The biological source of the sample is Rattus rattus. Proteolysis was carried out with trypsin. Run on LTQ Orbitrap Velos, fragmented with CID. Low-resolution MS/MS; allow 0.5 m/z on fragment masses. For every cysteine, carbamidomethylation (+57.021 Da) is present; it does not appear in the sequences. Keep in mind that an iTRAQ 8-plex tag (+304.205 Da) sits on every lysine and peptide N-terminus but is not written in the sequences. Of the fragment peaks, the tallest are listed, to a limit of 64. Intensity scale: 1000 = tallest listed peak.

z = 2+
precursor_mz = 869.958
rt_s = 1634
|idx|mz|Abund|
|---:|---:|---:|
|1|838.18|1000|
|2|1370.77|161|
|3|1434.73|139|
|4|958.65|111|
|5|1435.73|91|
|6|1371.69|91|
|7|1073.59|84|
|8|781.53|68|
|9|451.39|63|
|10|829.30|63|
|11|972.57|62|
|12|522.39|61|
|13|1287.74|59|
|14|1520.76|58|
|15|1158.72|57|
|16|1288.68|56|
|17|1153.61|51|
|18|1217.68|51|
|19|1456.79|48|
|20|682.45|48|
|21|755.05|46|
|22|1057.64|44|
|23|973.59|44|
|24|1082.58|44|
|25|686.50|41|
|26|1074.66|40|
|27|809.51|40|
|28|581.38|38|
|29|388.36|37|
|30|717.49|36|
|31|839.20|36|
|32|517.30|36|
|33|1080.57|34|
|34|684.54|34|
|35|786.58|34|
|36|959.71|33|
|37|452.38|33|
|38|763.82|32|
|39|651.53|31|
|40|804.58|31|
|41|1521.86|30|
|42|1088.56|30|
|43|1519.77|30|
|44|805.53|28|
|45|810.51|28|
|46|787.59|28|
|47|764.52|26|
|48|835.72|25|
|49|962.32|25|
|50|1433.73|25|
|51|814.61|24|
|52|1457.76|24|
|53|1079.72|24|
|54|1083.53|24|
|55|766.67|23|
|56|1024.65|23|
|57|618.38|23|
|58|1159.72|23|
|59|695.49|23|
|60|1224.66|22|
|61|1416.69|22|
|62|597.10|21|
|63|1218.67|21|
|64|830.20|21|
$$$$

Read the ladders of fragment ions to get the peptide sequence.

From precursor m/z 869.958 and charge 2+, the neutral mass comes to 1737.901 Da.

y series, reading in from the C-terminus, initial value water plus a proton (19.018):
y1 451.39: +432.37 = K(+304.21)
y2 522.39: +71.00 = A
y3 651.53: +129.14 = E
y4 814.61: +163.08 = Y
y6 958.65: +144.04 = a gap that could be G + S
y7 1057.64: +98.99 = V
y8 1158.72: +101.08 = T
y9 1287.74: +129.02 = E
MH+ minus the last y ion: 451.17 = possibly F, or M(+15.99), after taking off the terminal +304.21

b ions in order from the N-terminus, measured from a proton (1.007):
b2 581.38: +580.37 = a gap that could be E + F, or E + M(+15.99), or L/I + Y, after taking off the terminal +304.21
b3 682.45: +101.07 = T
b4 781.53: +99.08 = V
b? 1088.56: +307.03 = a gap that could be C(+57.02) + F, or C(+57.02) + M(+15.99)
b? 1217.68: +129.12 = E
b? 1288.68: +71.00 = A
Step from the final b ion to the whole peptide (MH+ - H2O): 432.22 = K(+304.21)

Combined: {451.17}ETV{144.04}YEAK. These steps give only the mass of each gap.

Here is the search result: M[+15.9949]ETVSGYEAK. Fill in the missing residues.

Gap 451.17 -> [+304.2054]-M[+15.9949] (451.241)
Gap 144.04 -> SG (144.053)
Calculated mass 1737.907 Da; observed 1737.901 Da.

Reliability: 99%
Peak identities: y(1) 451.39 | y(2) 522.39 | b(2) 581.38 | y(3) 651.53 | b(3) 682.45 | b(4) 781.53 | y(4) 814.61 | y(6) 958.65 | y(6) 13C 959.71 | y(7) 1057.64 | b(7) 1088.56 | y(8) 1158.72 | y(8) 13C 1159.72 | b(8) 1217.68 | b(8) 13C 1218.67 | y(9) 1287.74 | b(9) 1288.68